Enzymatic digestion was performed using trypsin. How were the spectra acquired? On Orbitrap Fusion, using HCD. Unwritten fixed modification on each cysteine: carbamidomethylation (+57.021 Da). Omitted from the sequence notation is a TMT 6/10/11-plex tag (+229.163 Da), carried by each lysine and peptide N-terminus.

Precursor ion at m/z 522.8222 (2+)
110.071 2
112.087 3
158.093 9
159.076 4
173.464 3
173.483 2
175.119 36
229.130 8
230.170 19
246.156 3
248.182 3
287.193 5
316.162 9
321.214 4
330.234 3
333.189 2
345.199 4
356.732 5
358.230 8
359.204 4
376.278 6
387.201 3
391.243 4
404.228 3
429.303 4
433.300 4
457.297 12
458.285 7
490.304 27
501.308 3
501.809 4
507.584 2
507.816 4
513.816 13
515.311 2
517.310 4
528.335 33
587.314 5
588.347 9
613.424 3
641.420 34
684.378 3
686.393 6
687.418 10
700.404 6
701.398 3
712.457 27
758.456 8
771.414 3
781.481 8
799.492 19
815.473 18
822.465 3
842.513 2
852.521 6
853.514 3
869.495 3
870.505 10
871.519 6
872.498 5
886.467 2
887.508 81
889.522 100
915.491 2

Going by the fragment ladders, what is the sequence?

The precursor at m/z 522.8222 with charge 2+ has a neutral mass of 1043.630 Da.

y series, C-terminal end first, starting from the mass of water plus a proton (19.018):
y1 175.119: +156.101 = R
y2 246.156: +71.037 = A
y3 333.189: +87.033 = S
y4 404.228: +71.039 = A
y5 517.310: +113.082 = L/I
y6 588.347: +71.037 = A
y7 687.418: +99.071 = V
y8 758.456: +71.038 = A
Interval from the last y ion to the full peptide (MH+): 286.18 = G with the terminal +229.16

Beginning at a proton (1.007), read the b ions from the N-terminus:
b1 287.193: +286.186 = G with the terminal +229.16
b2 358.230: +71.037 = A
b3 457.297: +99.067 = V
b4 528.335: +71.038 = A
b5 641.420: +113.085 = L/I
b6 712.457: +71.037 = A
b7 799.492: +87.035 = S
Remaining mass between the last b ion and MH+ - H2O: 227.13 = a gap that could be A + R, or L/I + N, or Q + V

The matching sequence is GAVALASAR, which has a calculated mass of 1043.629 Da. The ladders do not distinguish L from I.

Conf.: high
Fragment ions:
m/z 175.119: y1
m/z 641.420: b5
m/z 528.335: b4
m/z 712.457: b6
m/z 230.170: cleaved tag
m/z 799.492: b7
m/z 513.816: prec-18(2+)
m/z 457.297: b3
m/z 687.418: y7
m/z 158.093: y1-17
m/z 588.347: y6
m/z 316.162: y3-17
m/z 758.456: y8
m/z 781.481: b7-18
m/z 358.230: b2
m/z 229.130: y2-17
m/z 852.521: b8-18
m/z 287.193: b1
m/z 517.310: y5
m/z 159.076: int. AS
m/z 429.303: a3
m/z 112.087: immonium R-17
m/z 330.234: a2
m/z 613.424: a5
m/z 246.156: y2
m/z 387.201: y4-17
m/z 404.228: y4
m/z 333.189: y3